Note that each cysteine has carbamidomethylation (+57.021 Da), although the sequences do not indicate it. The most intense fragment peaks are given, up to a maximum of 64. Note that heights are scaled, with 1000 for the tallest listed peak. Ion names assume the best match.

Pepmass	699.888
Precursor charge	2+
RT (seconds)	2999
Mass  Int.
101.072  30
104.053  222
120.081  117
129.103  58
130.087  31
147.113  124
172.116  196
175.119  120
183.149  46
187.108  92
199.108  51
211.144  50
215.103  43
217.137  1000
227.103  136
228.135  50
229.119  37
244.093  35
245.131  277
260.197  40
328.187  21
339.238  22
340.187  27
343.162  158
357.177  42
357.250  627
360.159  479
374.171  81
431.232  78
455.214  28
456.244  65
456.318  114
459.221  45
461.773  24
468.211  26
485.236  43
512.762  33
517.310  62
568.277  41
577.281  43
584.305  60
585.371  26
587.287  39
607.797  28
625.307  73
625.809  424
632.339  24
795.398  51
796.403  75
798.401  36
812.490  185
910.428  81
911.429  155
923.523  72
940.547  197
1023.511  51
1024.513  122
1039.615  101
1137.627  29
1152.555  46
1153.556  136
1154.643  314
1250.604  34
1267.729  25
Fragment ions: {"147.11": "y1 +K", "260.20": "y2 +L", "357.25": "y3 +P", "456.32": "y4 +V", "812.49": "y7 +INE", "940.55": "y8 +Q", "1039.62": "y9 +V", "1154.64": "y10 +D", "1267.73": "y11 +I", "245.13": "b2 +MI", "360.16": "b3 +D", "587.29": "b5 +VQ", "129.10": "y1-H2O", "130.09": "y1-NH3", "339.24": "y3-H2O", "923.52": "y8-NH3", "461.77": "y8-H2O²⁺", "796.40": "b7-H2O", "1024.51": "b9-H2O", "217.14": "a2", "183.15": "int. PL-CO", "187.11": "int. DV-CO", "211.14": "int. PL", "215.10": "int. DV", "228.14": "int. VQ", "229.12": "int. ID", "244.09": "int. NE", "328.19": "int. IDV", "343.16": "int. DVQ", "357.18": "int. INE", "456.24": "int. IDVQ", "485.24": "int. QINE", "101.07": "Imm-Q", "104.05": "Imm-M"}
Proposed peptide: MIDVQINEVPLK
P(correct): 99%
Also possible: -
Intensity explained: 68%
Protein match: Photorhabdus luminescens subsp. laumondii TTO1 complete genome segment 7/17 (plu1883, Q7N5R1)
Protein positions: 1-12
Neutral mass: 1397.761 Da

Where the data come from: The biological material was derived from Photorhabdus laumondii. Enzyme used for proteolysis: trypsin. MS used: Q Exactive.